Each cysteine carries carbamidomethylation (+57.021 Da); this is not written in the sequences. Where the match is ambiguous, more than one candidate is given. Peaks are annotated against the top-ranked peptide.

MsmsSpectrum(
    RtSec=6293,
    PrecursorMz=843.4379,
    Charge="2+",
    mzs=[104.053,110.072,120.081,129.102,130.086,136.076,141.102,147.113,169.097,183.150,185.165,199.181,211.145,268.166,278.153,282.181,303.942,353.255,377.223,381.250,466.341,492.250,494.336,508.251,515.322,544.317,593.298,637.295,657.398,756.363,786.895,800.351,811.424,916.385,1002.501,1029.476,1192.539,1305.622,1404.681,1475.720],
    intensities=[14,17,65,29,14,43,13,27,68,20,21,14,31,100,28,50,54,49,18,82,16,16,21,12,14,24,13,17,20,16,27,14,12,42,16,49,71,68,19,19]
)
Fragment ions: y1 at 147.11, y2 at 278.15, y3 at 377.22, y4 at 492.25, y5 at 593.30, y6 at 756.36, y7 at 916.39, y8 at 1029.48, y9 at 1192.54, y10 at 1305.62, y11 at 1404.68, y12 at 1475.72, y13^2 at 786.90, b2 at 211.15, b3 at 282.18, b4 at 381.25, b5 at 494.34, b6 at 657.40, y1-H2O at 129.10, y1-NH3 at 130.09, a2 at 183.15, a4 at 353.26, a5 at 466.34, internal-PA-CO at 141.10, internal-PA at 169.10, internal-PAV at 268.17, internal-PAVLY at 544.32, immonium M at 104.05, immonium Y at 136.08
Plausible peptides: {"IPAVLYLCYTDVMK": "near certain, 99%"}
Modifications: only the fixed ones | Molecular formula: C78H124N16O21S2 | Calculated monoisotopic mass: 1684.8568 Da | Precursor error: +2.6 ppm | Explained intensity: 80% | Bond coverage: 13 of 13 | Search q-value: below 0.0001 | Neutral mass: 1684.861 Da

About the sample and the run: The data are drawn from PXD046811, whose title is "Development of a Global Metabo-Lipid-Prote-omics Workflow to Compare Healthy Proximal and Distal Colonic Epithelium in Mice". The sample was sourced from Mus musculus. Conditions of this sample: genotype: wild type; health: healthy. Digestion enzyme: trypsin. The measurements used Q Exactive HF-X as the mass spectrometer and HCD for fragmentation.